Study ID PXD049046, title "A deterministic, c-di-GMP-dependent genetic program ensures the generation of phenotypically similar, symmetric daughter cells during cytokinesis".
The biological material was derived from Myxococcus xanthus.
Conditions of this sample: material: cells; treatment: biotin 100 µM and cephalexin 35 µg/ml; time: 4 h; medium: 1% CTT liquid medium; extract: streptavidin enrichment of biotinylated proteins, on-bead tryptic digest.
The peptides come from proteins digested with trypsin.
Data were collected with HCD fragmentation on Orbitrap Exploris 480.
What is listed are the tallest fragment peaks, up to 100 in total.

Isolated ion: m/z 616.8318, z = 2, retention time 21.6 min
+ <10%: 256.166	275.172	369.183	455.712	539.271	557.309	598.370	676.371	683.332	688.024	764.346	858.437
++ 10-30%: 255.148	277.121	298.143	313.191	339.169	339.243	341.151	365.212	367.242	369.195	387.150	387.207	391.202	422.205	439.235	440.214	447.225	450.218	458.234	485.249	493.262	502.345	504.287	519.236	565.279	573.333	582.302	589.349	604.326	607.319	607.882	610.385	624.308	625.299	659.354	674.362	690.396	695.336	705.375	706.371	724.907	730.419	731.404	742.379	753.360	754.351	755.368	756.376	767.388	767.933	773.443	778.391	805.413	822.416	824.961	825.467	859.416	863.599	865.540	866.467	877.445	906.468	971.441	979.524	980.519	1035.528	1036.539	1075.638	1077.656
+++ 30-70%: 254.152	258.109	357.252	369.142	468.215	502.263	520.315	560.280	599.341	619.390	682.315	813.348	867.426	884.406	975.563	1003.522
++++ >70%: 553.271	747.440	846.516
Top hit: EGAEVQVYLPK - very strong
Calculated mass: 1231.6449 Da
Precursor mass error: +3.4 ppm
Backbone bonds with an ion: 6 of 10
Neutral mass: 1231.649 Da
Fragment annotation:
258.109	b3
339.243	y3-H2O
357.252	y3
369.142	b4-H2O
387.150	b4
391.202	internal QVY
468.215	b5-H2O
504.287	internal QVYL
520.315	y4
619.390	y5
695.336	b7-H2O
730.419	y6-NH3
747.440	y6
846.516	y7
975.563	y8
Likely interfering peptide: GPVLLEANTYR, 2+, precursor 616.83. Ions: b3 254.152, y3 439.235, y6 753.360, y8 979.524